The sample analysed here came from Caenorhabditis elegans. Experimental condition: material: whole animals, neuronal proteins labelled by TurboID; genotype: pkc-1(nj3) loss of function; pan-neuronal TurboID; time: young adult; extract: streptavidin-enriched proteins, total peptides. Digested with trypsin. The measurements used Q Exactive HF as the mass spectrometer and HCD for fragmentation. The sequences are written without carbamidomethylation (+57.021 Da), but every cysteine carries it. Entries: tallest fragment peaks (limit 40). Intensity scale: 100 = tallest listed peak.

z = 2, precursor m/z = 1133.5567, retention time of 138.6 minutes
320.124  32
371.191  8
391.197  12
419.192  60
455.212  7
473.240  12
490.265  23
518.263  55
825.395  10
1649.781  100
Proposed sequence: GDFVVVPEDLLEQACVANYK
Confidence: 90%
Other possibilities: nothing close
PTMs: only the fixed ones
Molecular formula: C101H156N24O33S
Calculated mass: 2265.0987 Da
Matched intensity: 96%
Bond coverage: 5 of 19
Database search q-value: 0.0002
Species: Caenorhabditis elegans
Order taken from the database: G1-F3, P7-Q13, A14-K20
Fragment assignments: y7 at 825.395, y14 at 1649.781, b3 at 320.124, b4 at 419.192, b5 at 518.263, a4 at 391.197, a5 at 490.265, internal LEQ at 371.191, internal PEDL at 455.212